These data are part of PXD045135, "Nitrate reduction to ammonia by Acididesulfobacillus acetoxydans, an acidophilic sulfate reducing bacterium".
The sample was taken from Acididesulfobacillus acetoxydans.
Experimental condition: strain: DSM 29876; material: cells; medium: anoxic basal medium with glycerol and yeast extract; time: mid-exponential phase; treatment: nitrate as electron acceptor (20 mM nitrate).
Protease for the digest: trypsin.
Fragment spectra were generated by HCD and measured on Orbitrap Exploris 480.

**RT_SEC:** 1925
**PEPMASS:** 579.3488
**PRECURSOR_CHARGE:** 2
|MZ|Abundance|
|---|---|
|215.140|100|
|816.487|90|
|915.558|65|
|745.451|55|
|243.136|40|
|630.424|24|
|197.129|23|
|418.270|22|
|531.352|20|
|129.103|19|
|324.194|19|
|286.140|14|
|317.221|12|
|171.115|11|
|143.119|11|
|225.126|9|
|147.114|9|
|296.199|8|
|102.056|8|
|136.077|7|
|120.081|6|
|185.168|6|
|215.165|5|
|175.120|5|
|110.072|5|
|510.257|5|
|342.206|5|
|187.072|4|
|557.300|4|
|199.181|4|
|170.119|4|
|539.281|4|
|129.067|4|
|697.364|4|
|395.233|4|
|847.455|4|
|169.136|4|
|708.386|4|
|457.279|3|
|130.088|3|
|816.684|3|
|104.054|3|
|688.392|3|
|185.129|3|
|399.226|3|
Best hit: EIVADVLTGLK, 99%
Molecular formula: C52H92N12O17
Monoisotopic mass: 1156.6703 Da
Intensity explained: 82%
Bonds covered: 8 of 10
Taxon: Acididesulfobacillus acetoxydans
Stretches of unproven order: E1-I2, G9-L10
Matched peaks:
a(1)	102.056
y(1)-H2O	129.103
y(1)-NH3	130.088
VA-CO internal	143.119
y(1)	147.114
VA internal	171.115
AD internal	187.072
a(2)	215.140
b(2)-H2O	225.126
b(2)	243.136
VAD internal	286.140
y(3)	317.221
b(3)-H2O	324.194
b(3)	342.206
b(4)-H2O	395.233
IVAD internal	399.226
y(4)	418.270
b(5)-H2O	510.257
y(5)	531.352
y(6)	630.424
y(7)	745.451
y(8)	816.487
y(9)	915.558